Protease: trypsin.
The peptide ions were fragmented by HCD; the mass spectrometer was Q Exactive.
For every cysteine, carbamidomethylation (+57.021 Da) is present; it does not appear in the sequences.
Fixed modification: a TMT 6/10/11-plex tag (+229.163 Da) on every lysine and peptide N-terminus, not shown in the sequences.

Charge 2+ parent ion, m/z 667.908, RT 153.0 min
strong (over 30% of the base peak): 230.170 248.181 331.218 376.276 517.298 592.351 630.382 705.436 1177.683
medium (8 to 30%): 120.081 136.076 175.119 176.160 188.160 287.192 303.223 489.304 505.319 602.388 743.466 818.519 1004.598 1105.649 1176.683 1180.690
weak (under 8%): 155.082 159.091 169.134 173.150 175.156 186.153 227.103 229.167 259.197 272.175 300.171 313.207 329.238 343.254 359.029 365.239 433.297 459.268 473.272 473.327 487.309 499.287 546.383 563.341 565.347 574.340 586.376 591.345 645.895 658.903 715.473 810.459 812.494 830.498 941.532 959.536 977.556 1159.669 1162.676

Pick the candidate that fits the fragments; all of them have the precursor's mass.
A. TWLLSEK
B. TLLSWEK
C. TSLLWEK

A = TWLLSEK.

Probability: 0.99
Matched peaks: 376.28 y1 | 505.32 y2 | 592.35 y3 | 705.44 y4 | 818.52 y5 | 1004.60 y6 | 331.22 b1 | 517.30 b2 | 630.38 b3 | 743.47 b4 | 830.50 b5 | 959.54 b6 | 487.31 y2-H2O | 574.34 y3-H2O | 499.29 b2-H2O | 812.49 b5-H2O | 941.53 b6-H2O | 303.22 a1 | 489.30 a2 | 602.39 a3 | 715.47 a4 | 658.90 prec-H2O^2 | 272.18 internal WL-CO | 300.17 internal WL | 159.09 Imm-W | 230.17 cleaved tag